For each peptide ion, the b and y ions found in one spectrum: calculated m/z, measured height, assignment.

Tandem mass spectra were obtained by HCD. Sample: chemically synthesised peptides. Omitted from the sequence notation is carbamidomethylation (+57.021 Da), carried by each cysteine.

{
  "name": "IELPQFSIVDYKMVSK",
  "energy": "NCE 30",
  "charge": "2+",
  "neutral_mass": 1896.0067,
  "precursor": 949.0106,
  "mzs": [147.113,234.145,243.134,333.213,356.218,464.254,581.329,592.349,722.879,728.398,755.412,771.405,827.947,870.439,969.507,1082.591,1169.623,1316.692,1444.750,1541.803,1564.808],
  "intensities": [2.0,13.0,55.0,4.0,9.0,7.0,1.0,6.0,4.0,5.0,13.0,100.0,23.0,14.0,18.0,8.0,24.0,20.0,4.0,18.0,2.0],
  "ion": ["y1","y2","b2","y3","b3","y4","b5","y5","y12^2","b6","y6","y13^2","y14^2","y7","y8","y9","y10","y11","y12","y13","b13"]
}

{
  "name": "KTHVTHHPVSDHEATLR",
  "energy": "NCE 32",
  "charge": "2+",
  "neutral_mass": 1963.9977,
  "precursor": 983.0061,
  "mzs": [175.119,367.209,460.288,466.277,567.325,631.318,704.384,726.389,750.371,799.905,841.443,868.435,918.959,928.448,1124.569,1239.623,1261.628,1398.687,1499.735],
  "intensities": [9.4,3.1,12.5,12.5,9.4,6.2,25.0,53.1,6.2,6.2,53.1,28.1,18.8,9.4,100.0,15.6,40.6,15.6,18.8],
  "ion": ["y1","b3","y4","b4","b5","y11^2","b6","y6","y13^2","y14^2","b7","y15^2","y16^2","y8","y10","b11","y11","y12","y13"]
}

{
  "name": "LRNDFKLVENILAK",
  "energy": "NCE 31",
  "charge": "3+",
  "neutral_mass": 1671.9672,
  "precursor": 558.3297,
  "mzs": [147.113,218.150,331.234,387.716,444.259,493.793,499.262,514.329,558.314,587.863,615.336,646.331,671.878,687.404,774.426,786.472,899.556],
  "intensities": [3.0,3.0,1.0,2.0,6.0,2.0,12.0,1.0,100.0,5.0,2.0,8.0,2.0,7.0,5.0,7.0,5.0],
  "ion": ["y1","y2","y3","b6^2","b7^2","b8^2","b4","y9^2","b9^2","y10^2","b10^2","b5","b11^2","y6","b6","y7","y8"]
}

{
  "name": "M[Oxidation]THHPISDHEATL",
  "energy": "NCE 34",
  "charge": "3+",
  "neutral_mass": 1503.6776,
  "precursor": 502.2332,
  "mzs": [132.102,233.150,249.090,262.108,310.634,367.176,386.149,468.206,491.746,523.208,536.735,570.288,601.256,620.261,628.805,636.775,733.345,772.347,885.431,935.404,982.484],
  "intensities": [82.0,100.0,17.0,4.0,3.0,6.0,49.0,32.0,13.0,89.0,90.0,7.0,74.0,3.0,7.0,32.0,8.0,19.0,5.0,40.0,17.0],
  "ion": ["y1","y2","b2","b4^2","b5^2","b6^2","b3","b8^2","y9^2","b4","b9^2","y5","b10^2","b5","y11^2","b11^2","b6","y7","y8","b8","y9"]
}

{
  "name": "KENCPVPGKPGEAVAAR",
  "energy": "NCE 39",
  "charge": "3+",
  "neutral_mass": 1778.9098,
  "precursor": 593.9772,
  "mzs": [175.119,246.156,258.145,317.193,372.188,385.711,416.262,449.759,487.299,526.796,532.218,616.341,629.271,673.363,728.340,770.416,882.414,898.510,955.532,1010.509,1052.585,1248.706],
  "intensities": [16.0,3.0,4.0,8.0,5.0,20.0,9.0,3.0,25.0,11.0,16.0,12.0,3.0,43.0,15.0,100.0,1.0,1.0,7.0,2.0,26.0,2.0],
  "ion": ["y1","y2","b2","y3","b3","y8^2","y4","y9^2","y5","y11^2","b4","y6","b5","y7","b6","y8","b8","y9","y10","b9","y11","y13"]
}

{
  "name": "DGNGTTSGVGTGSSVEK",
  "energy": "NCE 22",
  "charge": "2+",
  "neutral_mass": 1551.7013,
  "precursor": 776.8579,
  "mzs": [147.113,173.056,276.155,287.099,344.120,375.224,445.168,462.256,546.215,549.288,606.309,633.247,633.812,690.269,690.834,707.357,719.344,764.378,789.337,846.359,863.447,920.468,947.406,1004.428,1007.500,1091.460,1108.548,1209.596,1266.617,1277.560,1406.603],
  "intensities": [7.0,1.0,12.0,6.0,10.0,4.0,13.0,8.0,8.0,5.0,19.0,7.0,5.0,4.0,9.0,11.0,4.0,100.0,25.0,4.0,11.0,36.0,5.0,1.0,34.0,2.0,33.0,8.0,9.0,2.0,3.0],
  "ion": ["y1","b2","y2","b3","b4","y3","b5","y4","b6","y5","y6","b7","y14^2","b8","y15^2","y7","y16^2","y8","b9","b10","y9","y10","b11","b12","y11","b13","y12","y13","y14","b15","b16"]
}

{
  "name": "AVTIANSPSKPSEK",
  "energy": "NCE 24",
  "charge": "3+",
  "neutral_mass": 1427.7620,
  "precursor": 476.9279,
  "mzs": [147.113,171.113,272.160,430.230,460.240,487.251,522.770,579.312,629.836,679.370,772.420,859.452,973.495,1044.532],
  "intensities": [1.0,16.0,3.0,2.0,3.0,4.0,34.0,18.0,100.0,1.0,5.0,2.0,2.0,4.0],
  "ion": ["y1","b2","b3","y8^2","y4","y9^2","y10^2","y11^2","y12^2","y13^2","y7","y8","y9","y10"]
}

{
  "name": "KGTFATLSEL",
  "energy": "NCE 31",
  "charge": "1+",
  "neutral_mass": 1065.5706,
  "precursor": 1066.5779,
  "mzs": [434.240,505.277,606.325,719.409,806.441,935.483],
  "intensities": [23.0,75.0,64.0,100.0,46.0,73.0],
  "ion": ["b4","b5","b6","b7","b8","b9"]
}

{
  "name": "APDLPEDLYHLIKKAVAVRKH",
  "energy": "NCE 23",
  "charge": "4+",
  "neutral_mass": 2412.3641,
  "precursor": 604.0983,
  "mzs": [156.077,169.097,284.124,390.746,397.208,454.793,467.305,545.303,559.354,568.982,575.383,576.272,602.005,610.378,625.684,631.925,632.814,640.711,673.062,700.454,710.756,738.330,749.099,753.439,781.450,1009.089],
  "intensities": [15.0,12.0,14.0,2.0,23.0,2.0,2.0,3.0,7.0,1.0,4.0,4.0,3.0,2.0,2.0,4.0,1.0,2.0,100.0,3.0,12.0,2.0,47.0,9.0,6.0,2.0],
  "ion": ["y1","b2","b3","y7^2","b4","y8^2","y12^3","b14^3","y14^3","b15^3","y10^2","b10^2","b16^3","y5","b17^3","y11^2","b11^2","y16^3","y17^3","y12^2","y18^3","b7","y19^3","b20^3","y20^3","y17^2"]
}

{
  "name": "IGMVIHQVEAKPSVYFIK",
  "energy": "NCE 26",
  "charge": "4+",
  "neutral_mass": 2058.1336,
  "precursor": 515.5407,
  "mzs": [147.113,171.113,260.197,302.153,401.222,427.245,491.292,515.952,526.811,553.647,586.670,591.332,630.350,640.866,649.357,704.895,756.429,773.425,829.967,853.482,879.501,900.479],
  "intensities": [3.0,8.0,1.0,2.0,2.0,10.0,1.0,5.0,4.0,10.0,12.0,2.0,23.0,3.0,100.0,4.0,2.0,12.0,8.0,13.0,4.0,1.0],
  "ion": ["y1","b2","y2","b3","b4","y7^2","y8^2","y13^3","y9^2","y14^3","y15^3","y10^2","y16^3","y11^2","y17^3","y12^2","y6","y13^2","y14^2","y7","y15^2","b16^2"]
}

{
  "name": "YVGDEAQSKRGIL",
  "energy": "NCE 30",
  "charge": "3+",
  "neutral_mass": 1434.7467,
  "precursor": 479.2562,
  "mzs": [132.102,263.139,401.251,436.769,458.309,501.291,558.804,586.404,587.315,636.849,673.436,801.494,872.531],
  "intensities": [1.0,8.0,1.0,7.0,2.0,13.0,4.0,2.0,100.0,22.0,8.0,5.0,3.0],
  "ion": ["y1","b2","y7^2","y8^2","y4","y9^2","y10^2","y5","y11^2","y12^2","y6","y7","y8"]
}